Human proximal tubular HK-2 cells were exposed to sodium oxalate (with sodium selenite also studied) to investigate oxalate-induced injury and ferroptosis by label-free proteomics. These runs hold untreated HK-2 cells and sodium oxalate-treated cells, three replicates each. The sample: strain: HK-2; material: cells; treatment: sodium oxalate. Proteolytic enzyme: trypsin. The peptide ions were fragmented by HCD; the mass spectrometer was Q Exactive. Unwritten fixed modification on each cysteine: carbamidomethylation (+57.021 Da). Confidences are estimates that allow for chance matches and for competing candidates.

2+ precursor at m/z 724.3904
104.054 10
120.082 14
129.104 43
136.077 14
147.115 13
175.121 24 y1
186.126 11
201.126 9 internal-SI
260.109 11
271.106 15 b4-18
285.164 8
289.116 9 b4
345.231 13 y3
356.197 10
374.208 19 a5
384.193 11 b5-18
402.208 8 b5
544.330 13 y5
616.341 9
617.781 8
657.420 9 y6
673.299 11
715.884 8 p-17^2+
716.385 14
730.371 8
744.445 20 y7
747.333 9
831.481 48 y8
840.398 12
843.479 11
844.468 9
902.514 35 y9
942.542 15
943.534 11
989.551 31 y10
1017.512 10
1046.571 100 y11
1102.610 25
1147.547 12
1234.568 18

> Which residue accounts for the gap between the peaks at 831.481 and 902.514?
That is a gap of 71.033, so it matches alanine (A) (residue mass 71.037).

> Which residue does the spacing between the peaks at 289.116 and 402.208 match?
A gap of 113.092 fits leucine or isoleucine (L/I), residue mass 113.084.

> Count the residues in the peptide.
Number of residues: 16.

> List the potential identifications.
1. GSSGLGSASSIQAAVR 0.99